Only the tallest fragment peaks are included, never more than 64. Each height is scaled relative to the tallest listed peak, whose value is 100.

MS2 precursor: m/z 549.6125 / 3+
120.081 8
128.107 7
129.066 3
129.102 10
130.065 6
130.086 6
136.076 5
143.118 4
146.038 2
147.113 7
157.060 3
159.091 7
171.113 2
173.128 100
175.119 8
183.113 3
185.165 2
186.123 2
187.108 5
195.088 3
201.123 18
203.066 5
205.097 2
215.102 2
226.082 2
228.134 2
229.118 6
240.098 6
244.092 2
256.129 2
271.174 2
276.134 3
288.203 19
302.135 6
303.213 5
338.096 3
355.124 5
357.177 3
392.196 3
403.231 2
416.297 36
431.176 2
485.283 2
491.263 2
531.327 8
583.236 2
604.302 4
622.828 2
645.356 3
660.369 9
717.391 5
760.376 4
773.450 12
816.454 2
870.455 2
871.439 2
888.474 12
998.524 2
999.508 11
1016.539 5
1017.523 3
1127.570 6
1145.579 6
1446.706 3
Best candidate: SLSDVEQDLEDIRK
Confidence: 99%
Molecular formula: C68H115N19O28 | Precursor error: -0.1 ppm | Explained intensity: 67% | Bond coverage: 11 of 13 | From protein: Uncharacterized protein (BG04_3993, A0A0B6ALD3) | Residues: 47-60 | Species: Priestia megaterium | Observed mass: 1645.816 Da | Order not fixed by the main ion series: S1-L2, S3-D4
Peak identities: 147.113 -> y1 +K, 303.213 -> y2 +R, 416.297 -> y3 +I, 531.327 -> y4 +D, 660.369 -> y5 +E, 773.450 -> y6 +L, 888.474 -> y7 +D, 1016.539 -> y8 +Q, 1145.579 -> y9 +E, 622.828 -> y10 2+ +V, 1446.706 -> y12 +SD, 201.123 -> b2 +SL, 129.102 -> y1-H2O, 130.086 -> y1-NH3, 998.524 -> y8-H2O, 999.508 -> y8-NH3, 1127.570 -> y9-H2O, 183.113 -> b2-H2O, 173.128 -> a2, 187.108 -> DV-CO internal, 203.066 -> SD internal, 215.102 -> DV internal, 229.118 -> VE internal, 244.092 -> QD internal, 302.135 -> SDV internal, 357.177 -> VEQ internal, 431.176 -> SDVE internal
Further peaks fit a co-eluting peptide: FGAVLENVVLNQNTK [z=3] - 205.097 -> b2, 276.134 -> b3, 604.302 -> y5, 717.391 -> y6, 816.454 -> y7

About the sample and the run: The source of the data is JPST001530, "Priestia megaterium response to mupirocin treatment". Organism(s): Priestia megaterium NBRC 15308 = ATCC 14581. The study examines the expression of two isoleucyl-tRNA synthetase genes (ileS1, constitutive; ileS2, stress-induced and conferring mupirocin resistance) in Priestia megaterium. Cells were grown under control conditions and with mupirocin, and their proteomes were analysed. Sample details: strain: NBRC 15308 (ATCC 14581). Digest: trypsin. Note that the instrument was Q Exactive.